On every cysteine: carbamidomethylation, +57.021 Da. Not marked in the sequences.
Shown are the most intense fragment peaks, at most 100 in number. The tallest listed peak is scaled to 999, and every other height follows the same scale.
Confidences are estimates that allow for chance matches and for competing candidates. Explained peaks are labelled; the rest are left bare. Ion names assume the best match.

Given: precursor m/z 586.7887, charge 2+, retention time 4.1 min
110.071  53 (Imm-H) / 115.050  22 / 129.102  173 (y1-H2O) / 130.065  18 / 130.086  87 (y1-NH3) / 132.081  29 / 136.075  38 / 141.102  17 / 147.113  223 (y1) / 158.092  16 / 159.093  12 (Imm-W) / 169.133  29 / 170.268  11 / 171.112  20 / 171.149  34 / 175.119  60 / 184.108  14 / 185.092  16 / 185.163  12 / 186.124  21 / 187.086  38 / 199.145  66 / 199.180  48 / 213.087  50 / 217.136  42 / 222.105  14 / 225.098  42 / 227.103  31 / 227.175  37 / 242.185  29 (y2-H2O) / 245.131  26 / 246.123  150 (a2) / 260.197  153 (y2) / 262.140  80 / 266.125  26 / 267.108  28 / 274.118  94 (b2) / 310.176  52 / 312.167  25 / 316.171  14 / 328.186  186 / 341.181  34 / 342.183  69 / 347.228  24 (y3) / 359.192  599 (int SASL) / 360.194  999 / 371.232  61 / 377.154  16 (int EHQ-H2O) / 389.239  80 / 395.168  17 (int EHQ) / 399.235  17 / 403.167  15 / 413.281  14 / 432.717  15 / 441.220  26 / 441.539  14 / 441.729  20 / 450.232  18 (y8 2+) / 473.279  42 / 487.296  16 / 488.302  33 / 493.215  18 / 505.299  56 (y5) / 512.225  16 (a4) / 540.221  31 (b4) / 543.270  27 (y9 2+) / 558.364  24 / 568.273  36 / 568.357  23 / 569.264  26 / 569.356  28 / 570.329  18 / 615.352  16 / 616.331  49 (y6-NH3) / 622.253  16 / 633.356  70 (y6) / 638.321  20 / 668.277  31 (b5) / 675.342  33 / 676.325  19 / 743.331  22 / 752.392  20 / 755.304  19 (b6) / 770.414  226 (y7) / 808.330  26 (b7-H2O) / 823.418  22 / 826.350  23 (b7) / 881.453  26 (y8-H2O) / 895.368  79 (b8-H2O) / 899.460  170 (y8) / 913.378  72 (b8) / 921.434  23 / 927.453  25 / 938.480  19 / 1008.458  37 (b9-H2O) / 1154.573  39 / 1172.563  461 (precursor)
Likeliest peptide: SWEHQSASLK (very strong)
Calculated mass: 1171.5622 Da; Mass error: +0.6 ppm; Matched intensity: 50%; Backbone bonds with an ion: 9 of 9; Observed mass: 1171.563 Da

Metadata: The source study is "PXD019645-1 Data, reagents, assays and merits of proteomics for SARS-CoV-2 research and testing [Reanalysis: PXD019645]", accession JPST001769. Proteins were cut into peptides with trypsin. The spectra were recorded on Orbitrap Fusion Lumos.